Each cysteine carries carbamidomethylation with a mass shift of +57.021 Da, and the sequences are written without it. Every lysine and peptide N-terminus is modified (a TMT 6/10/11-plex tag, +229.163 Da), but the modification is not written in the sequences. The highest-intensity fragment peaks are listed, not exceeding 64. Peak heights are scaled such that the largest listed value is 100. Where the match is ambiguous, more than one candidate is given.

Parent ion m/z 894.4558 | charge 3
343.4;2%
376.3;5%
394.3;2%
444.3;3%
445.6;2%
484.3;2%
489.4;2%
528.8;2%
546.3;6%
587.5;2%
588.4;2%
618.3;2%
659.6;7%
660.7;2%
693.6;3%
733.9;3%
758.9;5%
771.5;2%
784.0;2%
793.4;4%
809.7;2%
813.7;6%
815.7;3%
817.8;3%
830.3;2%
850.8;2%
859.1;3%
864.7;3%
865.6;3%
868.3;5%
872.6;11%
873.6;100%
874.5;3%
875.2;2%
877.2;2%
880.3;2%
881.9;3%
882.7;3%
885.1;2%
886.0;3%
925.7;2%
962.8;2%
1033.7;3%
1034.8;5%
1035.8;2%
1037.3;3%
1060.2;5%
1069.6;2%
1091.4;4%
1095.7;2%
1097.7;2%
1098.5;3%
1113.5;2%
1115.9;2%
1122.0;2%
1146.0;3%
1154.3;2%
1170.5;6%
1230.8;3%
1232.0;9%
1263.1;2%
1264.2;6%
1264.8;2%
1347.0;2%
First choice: LTGSYNTM[Oxidation]VGNNEGSMVLGLK and a sodium ion in place of a proton (+21.982 Da), position not fixed by the fragments
Conf.: very likely, 85%
Protein's organism: Mus musculus
Marked peaks:
y1 376.3
y2 489.4
y4 659.6
y8 1033.7
b1 343.4
b2 444.3
b6 865.6
y6-NH3 872.6
y4 iso1 660.7

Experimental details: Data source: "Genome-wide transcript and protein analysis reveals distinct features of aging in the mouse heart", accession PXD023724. In terms of species, the sample is from Mus musculus. Cross-sectional aging study of hearts from genetically diverse Diversity Outbred mice at 6, 12 and 18 months of age, combining transcriptome and TMT proteome data to find age-related changes and genetic loci modulating them. Ten mice of mixed age and sex were labelled per TMT 10-plex batch, and each batch was fractionated. Sample conditions: strain: Diversity Outbred; material: heart; mixed in run: 10 mice of ages 6, 12 and 18 months, both sexes. Cleavage enzyme: trypsin. The mass spectrometer used was Orbitrap Fusion, with CID as the fragmentation method. Fragment tolerance: 0.5 m/z.